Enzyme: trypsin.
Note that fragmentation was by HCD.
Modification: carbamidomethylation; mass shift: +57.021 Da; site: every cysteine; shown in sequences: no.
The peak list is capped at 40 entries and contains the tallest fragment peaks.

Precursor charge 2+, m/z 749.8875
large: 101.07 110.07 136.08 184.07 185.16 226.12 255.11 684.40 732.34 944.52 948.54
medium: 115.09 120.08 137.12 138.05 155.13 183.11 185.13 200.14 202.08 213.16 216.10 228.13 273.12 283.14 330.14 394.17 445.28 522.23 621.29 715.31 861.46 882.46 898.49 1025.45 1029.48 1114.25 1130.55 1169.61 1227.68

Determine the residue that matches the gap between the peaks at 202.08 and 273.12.
That is a gap of 71.04, so it matches alanine (A) (residue mass 71.04).

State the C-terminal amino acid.
Lysine (K)

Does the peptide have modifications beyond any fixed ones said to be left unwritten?
Yes. Modification list: carbamylation on the N-terminus.

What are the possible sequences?
(carb)-ASAGPQPLLVQSCK - near certain, 99%

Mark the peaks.
m/z 394.17: y3
m/z 522.23: y4
m/z 621.29: y5
m/z 944.52: y8
m/z 1169.61: y10
m/z 202.08: b2
m/z 273.12: b3
m/z 330.14: b4
m/z 184.07: b2-H2O
m/z 255.11: b3-H2O
m/z 216.10: int(SAG)
m/z 226.12: int(AGP)
m/z 283.14: int(GPQ)
m/z 101.07: imm(Q)

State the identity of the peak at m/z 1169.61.
m/z 1169.61 = y10; the last 10 residues (PQPLLVQSCK), charge 1+.

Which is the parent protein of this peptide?
Talin-1 (TLN1, Q9Y490), residues 944 to 957.

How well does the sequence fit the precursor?
The calculated m/z equals 749.8878; accordingly, the error equals -0.3 ppm.